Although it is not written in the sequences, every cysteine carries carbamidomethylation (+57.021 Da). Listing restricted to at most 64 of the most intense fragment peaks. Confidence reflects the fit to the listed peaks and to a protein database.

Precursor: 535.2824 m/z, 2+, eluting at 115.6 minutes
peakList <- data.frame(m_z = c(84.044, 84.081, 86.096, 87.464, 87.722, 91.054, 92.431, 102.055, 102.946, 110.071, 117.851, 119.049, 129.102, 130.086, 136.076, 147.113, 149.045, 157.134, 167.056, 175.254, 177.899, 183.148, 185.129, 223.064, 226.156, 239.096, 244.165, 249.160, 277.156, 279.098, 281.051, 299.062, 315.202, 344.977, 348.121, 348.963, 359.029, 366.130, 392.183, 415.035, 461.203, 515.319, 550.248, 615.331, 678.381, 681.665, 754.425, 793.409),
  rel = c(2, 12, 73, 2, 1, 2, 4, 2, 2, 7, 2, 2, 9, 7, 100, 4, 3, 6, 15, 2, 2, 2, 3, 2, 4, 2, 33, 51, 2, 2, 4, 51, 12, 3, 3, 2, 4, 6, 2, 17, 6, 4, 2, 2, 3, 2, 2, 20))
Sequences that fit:
1. YIDYSIAPK (secure)
Modifications: none | Monoisotopic mass: 1068.5492 Da | Intensity explained: 71% | Neutral mass: 1068.550 Da
Peak labels: immonium K-NH3 at 84.081, immonium L/I at 86.096, y1-H2O at 129.102, y1-NH3 at 130.086, immonium Y at 136.076, y1 at 147.113, IA-CO internal at 157.134, IA internal at 185.129, y2-H2O at 226.156, y2 at 244.165, a2 at 249.160, b2 at 277.156, DY internal at 279.098, y3 at 315.202, DYS-H2O internal at 348.121, DYS internal at 366.130, b3 at 392.183, y5 at 515.319, y6 at 678.381, y7 at 793.409

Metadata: The peptides result from digestion with trypsin.